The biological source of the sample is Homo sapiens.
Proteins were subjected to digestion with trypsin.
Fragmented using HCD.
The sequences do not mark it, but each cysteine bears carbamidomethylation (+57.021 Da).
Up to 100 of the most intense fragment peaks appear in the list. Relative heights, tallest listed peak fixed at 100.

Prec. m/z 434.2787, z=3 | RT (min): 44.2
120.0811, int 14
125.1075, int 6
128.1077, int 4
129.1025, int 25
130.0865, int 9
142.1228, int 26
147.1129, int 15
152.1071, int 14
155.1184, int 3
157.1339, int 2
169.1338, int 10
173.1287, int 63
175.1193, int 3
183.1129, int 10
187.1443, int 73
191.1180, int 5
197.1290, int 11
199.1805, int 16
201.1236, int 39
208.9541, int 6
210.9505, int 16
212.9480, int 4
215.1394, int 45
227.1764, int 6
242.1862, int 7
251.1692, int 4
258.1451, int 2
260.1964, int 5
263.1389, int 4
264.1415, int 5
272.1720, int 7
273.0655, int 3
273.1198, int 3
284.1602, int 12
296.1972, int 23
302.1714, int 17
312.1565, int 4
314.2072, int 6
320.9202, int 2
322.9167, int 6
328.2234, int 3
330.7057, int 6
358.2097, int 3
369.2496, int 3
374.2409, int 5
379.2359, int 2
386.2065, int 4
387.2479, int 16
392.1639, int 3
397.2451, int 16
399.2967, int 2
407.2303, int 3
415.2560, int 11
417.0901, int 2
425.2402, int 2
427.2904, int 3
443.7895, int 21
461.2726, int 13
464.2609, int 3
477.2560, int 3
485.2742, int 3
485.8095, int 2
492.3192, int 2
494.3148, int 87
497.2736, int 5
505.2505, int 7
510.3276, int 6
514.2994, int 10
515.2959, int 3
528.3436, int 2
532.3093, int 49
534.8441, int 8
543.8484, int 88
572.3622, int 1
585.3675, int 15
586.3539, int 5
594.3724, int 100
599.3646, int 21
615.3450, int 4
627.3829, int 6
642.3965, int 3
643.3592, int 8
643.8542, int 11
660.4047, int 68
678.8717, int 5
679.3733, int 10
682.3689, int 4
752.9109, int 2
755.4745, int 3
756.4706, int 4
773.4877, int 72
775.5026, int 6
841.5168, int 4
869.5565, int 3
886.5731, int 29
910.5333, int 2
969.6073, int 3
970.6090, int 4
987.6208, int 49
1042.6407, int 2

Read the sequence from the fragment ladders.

The precursor has m/z 434.2787 and charge 3+, which gives a neutral mass of 1299.814 Da.

In the y series, reading runs from the C-terminus and begins at water plus a proton (19.018):
y1 147.1129: +128.0951 = K
y2 260.1964: +113.0835 = L/I
y3 374.2409: +114.0445 = N
y4 461.2726: +87.0317 = S
y5 532.3093: +71.0367 = A
y6 660.4047: +128.0954 = K
y7 773.4877: +113.0830 = L/I
y8 886.5731: +113.0854 = L/I
y9 987.6208: +101.0477 = T
Delta mass, final y ion to intact peptide (MH+): 313.20 = residues not identified by this step

b series, read from the N-terminus, starting from a proton (1.007):
b2 215.1394: +214.1321 = a gap that fits L/I + T (order open)
b3 314.2072: +99.0678 = V
b4 415.2560: +101.0488 = T
b5 528.3436: +113.0876 = L/I

What the steps support is (214.1321 Da)VTLLKASNLK; they leave the rest open. Any L could be I.

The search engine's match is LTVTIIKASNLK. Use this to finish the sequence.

214.1321 Da is LT, whose residues add up to 214.132.
Whole peptide: calculated 1299.813 Da, measured 1299.814.

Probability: 0.99
Fragment annotation: y1-H2O+ 129.1025, y1-NH3+ 130.0865, y1+ 147.1129, internal TV-CO 173.1287, internal TV-H2O 183.1129, a2+ 187.1443, b2-H2O+ 197.1290, internal II-CO 199.1805, internal TV 201.1236, b2+ 215.1394, internal II 227.1764, y2-H2O+ 242.1862, y5-NH3++ 258.1451, y2+ 260.1964, internal ASN 273.1198, internal TVT-H2O 284.1602, b3-H2O+ 296.1972, internal TVT 302.1714, b3+ 314.2072, internal TII 328.2234, y6++ 330.7057, y3+ 374.2409, internal ASNL 386.2065, y7++ 387.2479, b4-H2O+ 397.2451, b4+ 415.2560, internal VTII 427.2904, y8++ 443.7895, y4+ 461.2726, y9++ 494.3148, b5-H2O+ 510.3276, y5-H2O+ 514.2994, b5+ 528.3436, y5+ 532.3093, y10-H2O++ 534.8441, y10++ 543.8484, y11-H2O++ 585.3675, y11++ 594.3724, y6-H2O+ 642.3965, y6+ 660.4047, y7-H2O+ 755.4745, y7+ 773.4877, y8+ 886.5731, y9-H2O+ 969.6073, y9+ 987.6208